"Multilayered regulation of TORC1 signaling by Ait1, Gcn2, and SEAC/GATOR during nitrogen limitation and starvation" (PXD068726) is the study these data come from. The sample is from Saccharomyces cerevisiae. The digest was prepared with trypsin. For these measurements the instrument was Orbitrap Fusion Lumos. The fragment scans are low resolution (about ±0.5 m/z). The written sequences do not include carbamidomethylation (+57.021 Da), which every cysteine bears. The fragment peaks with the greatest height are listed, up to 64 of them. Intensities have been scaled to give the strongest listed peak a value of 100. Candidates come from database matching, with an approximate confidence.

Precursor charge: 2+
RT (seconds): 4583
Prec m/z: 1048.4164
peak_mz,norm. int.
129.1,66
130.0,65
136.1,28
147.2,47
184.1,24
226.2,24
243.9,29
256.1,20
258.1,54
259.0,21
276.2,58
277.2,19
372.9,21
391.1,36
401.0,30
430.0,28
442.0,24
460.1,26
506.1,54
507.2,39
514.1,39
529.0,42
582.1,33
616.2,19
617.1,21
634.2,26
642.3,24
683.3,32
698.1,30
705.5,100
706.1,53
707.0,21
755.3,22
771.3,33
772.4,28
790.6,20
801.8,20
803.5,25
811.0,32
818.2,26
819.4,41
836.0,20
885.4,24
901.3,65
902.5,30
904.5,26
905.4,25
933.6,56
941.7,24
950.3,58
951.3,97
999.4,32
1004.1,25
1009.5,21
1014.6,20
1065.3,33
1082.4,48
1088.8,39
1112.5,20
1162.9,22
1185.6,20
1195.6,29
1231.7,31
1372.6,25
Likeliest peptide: KDTDS[+79.9663]ENNIT[+79.9663]IAQDDEK, probability 0.90; KDT[+79.9663]DSENNIT[+79.9663]IAQDDEK, probability 0.10
Same sequence; the site is what is uncertain.
Modified residues: phosphorylation on S5 and phosphorylation on T10
Elemental formula: C77H128N22O42P2
Calculated monoisotopic mass: 2094.8032 Da
Precursor error: +7.2 ppm
Intensity explained: 30%
Cleavages seen: 9 of 16
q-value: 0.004
From protein: Uridine permease (FUI1, P38196)
Residues: 52-68
Stretches of unproven order: K1-D4, S5-N8, I9-T10
Peaks accounted for (first sequence): 705.5 is y6, 129.1 is y1-H2O, 901.3 is y8-H3PO4, 276.2 is y2, 506.1 is y4, 147.2 is y1, 391.1 is y3, 683.3 is b12-H3PO4^2, 902.5 is y8-H3PO4 13C, 818.2 is y7, 634.2 is y5, 460.1 is b4, 226.2 is b2-H2O, 1112.5 is y9, 1014.6 is y9-H3PO4, 616.2 is y5-H2O